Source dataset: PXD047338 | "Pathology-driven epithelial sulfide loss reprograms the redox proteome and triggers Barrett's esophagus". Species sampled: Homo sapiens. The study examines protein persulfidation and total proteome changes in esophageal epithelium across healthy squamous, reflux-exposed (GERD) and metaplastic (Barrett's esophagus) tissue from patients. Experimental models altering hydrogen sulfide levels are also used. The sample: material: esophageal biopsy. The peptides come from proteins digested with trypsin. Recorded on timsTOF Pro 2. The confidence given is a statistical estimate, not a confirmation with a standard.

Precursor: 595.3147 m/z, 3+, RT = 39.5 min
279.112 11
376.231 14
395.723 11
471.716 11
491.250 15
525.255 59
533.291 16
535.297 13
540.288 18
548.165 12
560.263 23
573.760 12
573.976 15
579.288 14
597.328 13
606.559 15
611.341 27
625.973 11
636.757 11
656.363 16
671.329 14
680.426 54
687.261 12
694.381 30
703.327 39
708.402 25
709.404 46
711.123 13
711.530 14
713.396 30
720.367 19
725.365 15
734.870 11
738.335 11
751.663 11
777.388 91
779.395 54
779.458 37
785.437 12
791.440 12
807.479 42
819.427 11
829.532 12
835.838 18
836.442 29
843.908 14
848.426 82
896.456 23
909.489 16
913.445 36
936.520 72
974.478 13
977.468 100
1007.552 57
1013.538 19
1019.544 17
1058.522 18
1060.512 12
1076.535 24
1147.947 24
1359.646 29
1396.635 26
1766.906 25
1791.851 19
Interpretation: PSNKPAIVEAGGM[Oxidation]QALGK - 90%
Mods: oxidation on M13 | Elemental formula: C76H130N22O25S | Precursor mass error: -4.2 ppm | Share of listed intensity explained: 37% | Bonds covered: 6 of 17 | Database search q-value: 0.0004 | Measured neutral mass: 1782.922 Da | Peptide ends: one end was not made by the enzyme | Stretches of unproven order: P1-I7, G12-G17
Fragment annotation: y10 (977.468), y8 (777.388), y9 (848.426), b9 (936.520), b10 (1007.552), b8 (807.479), y8-64 (713.396), b7 (708.402), y11 (1076.535), y7 (720.367), y11-18 (1058.522), b15-18^2 (725.365), b8-17^2 (395.723), b17^2 (819.427)